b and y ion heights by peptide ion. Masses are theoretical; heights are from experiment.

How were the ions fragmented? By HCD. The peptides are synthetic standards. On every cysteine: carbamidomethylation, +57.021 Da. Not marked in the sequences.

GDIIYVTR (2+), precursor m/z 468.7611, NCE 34
173.056(52) [b2]
175.119(149) [y1]
269.653(5) [y4++]
276.167(73) [y2]
286.140(197) [b3]
375.235(185) [y3]
399.224(10) [b4]
538.298(999) [y4]
651.382(579) [y5]
764.466(63) [y6]

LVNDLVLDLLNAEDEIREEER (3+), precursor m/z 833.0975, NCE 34
175.119(646) [y1]
213.160(330) [b2]
304.162(372) [y2]
327.203(108) [b3]
442.230(397) [b4]
480.741(121) [y7++]
555.314(120) [b5]
638.294(121) [y10++]
751.858(131) [y12++]
808.400(766) [y13++]
865.913(324) [y14++]
922.455(999) [y15++]
960.474(158) [y7]
971.989(578) [y16++]
1028.531(377) [y17++]
1086.045(220) [y18++]
1143.066(492) [y19++]
1192.601(110) [y20++]

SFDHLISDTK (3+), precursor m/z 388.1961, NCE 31
147.113(679) [y1]
235.108(212) [b2]
248.160(999) [y2]
363.187(54) [y3]
407.227(156) [y7++]
450.219(270) [y4]
458.214(8) [b8++]
464.740(212) [y8++]
487.194(60) [b4]
508.738(18) [b9++]
538.275(174) [y9++]
563.304(225) [y5]
600.278(96) [b5]
676.388(290) [y6]
713.362(44) [b6]
813.446(12) [y7]

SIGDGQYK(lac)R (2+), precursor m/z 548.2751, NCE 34
175.119(99) [y1]
201.123(129) [b2]
258.145(25) [b3]
333.682(3) [y4++]
362.193(4) [y5++]
373.172(9) [b4]
375.235(43) [y2]
419.706(1) [y6++]
430.193(1) [b5]
504.759(5) [y8++]
538.298(123) [y3]
558.252(3) [b6]
666.357(33) [y4]
721.315(7) [b7]
723.378(344) [y5]
838.405(100) [y6]
895.427(999) [y7]
1008.511(6) [y8]

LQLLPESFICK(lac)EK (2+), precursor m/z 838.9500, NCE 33
147.113(60) [y1]
242.150(999) [b2]
276.155(11) [y2]
355.234(629) [b3]
468.318(21) [b4]
476.271(59) [y3]

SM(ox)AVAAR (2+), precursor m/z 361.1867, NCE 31
175.119(153) [y1]
235.075(219) [b2]
246.156(56) [y2]
306.112(110) [b3]
317.193(242) [y3]
317.671(22) [y6++]
405.180(9) [b4]
416.262(239) [y4]
487.299(999) [y5]
634.334(9) [y6]

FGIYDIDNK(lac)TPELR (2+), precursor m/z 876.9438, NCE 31
175.119(999) [y1]
288.203(393) [y2]
318.181(144) [b3]
514.298(202) [y4]
596.271(168) [b5]
615.346(153) [y5]
709.356(209) [b6]
718.357(13) [y11++]
803.410(32) [y13++]
815.462(155) [y6]
938.425(32) [b8]
1044.532(497) [y8]
1138.542(121) [b9]
1157.616(180) [y9]
1272.643(241) [y10]
1435.706(47) [y11]
1465.685(26) [b12]
1578.769(40) [b13]

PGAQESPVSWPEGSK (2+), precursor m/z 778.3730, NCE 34
147.113(369) [y1]
155.081(119) [b2]
226.119(999) [b3]
234.145(65) [y2]
483.220(262) [b5]
667.305(60) [b7]
986.494(89) [y9]

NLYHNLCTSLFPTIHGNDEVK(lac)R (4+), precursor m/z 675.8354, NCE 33
175.119(94) [y1]
228.134(95) [b2]
302.177(26) [y4++]
375.235(34) [y2]
378.195(31) [b6++]
391.198(17) [b3]
446.565(78) [y11+++]
474.303(43) [y3]
495.588(14) [y12+++]
508.735(14) [b8++]
513.752(332) [y8++]
528.257(95) [b4]
570.294(105) [y9++]
603.346(121) [y4]
620.818(87) [y10++]
642.299(97) [b5]
669.344(999) [y11++]
718.373(30) [y5]
742.878(466) [y12++]
755.383(200) [b6]
799.420(55) [y13++]
832.416(69) [y6]
842.936(72) [y14++]
889.437(507) [y7]
893.460(91) [y15++]
1026.496(432) [y8]
1114.016(107) [b19++]
1139.580(85) [y9]
1240.628(61) [y10]
1337.681(200) [y11]

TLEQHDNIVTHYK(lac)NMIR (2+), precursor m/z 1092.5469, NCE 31
175.119(496) [y1]
215.139(82) [b2]
288.203(107) [y2]
344.182(145) [b3]
419.243(68) [y3]
472.240(9) [b4]
533.286(174) [y4]
567.790(23) [y8++]
576.288(52) [b10++]
609.299(180) [b5]
724.326(303) [b6]
730.888(62) [y11++]
733.403(75) [y5]
788.401(14) [y12++]
826.407(98) [b13++]
838.369(149) [b7]
856.930(163) [y13++]
896.466(290) [y6]
920.960(113) [y14++]
951.453(281) [b8]
985.481(30) [y15++]
1033.525(388) [y7]
1050.521(999) [b9]
1134.572(374) [y8]
1151.569(80) [b10]
1233.641(373) [y9]
1288.628(38) [b11]
1346.725(48) [y10]
1451.691(41) [b12]
1460.768(162) [y11]
1575.795(197) [y12]
1651.807(9) [b13]
1712.854(95) [y13]
1765.850(8) [b14]
1969.955(20) [y15]

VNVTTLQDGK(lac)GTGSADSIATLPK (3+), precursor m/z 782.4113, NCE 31
147.113(178) [y1]
214.119(999) [b2]
244.166(764) [y2]
265.171(18) [y5++]
313.187(288) [b3]
357.250(90) [y3]
414.235(354) [b4]
458.261(21) [y9++]
458.297(144) [y4]
529.334(191) [y5]
609.322(87) [y13++]
628.366(211) [b6]
642.419(4) [y6]
729.451(147) [y7]
751.378(122) [b15++]
756.425(82) [b7]
844.477(149) [y8]
859.434(49) [y17++]
871.452(29) [b8]
915.515(250) [y9]
928.473(12) [b9]
1002.547(164) [y10]
1059.568(409) [y11]
1217.637(215) [y13]
1417.753(24) [y14]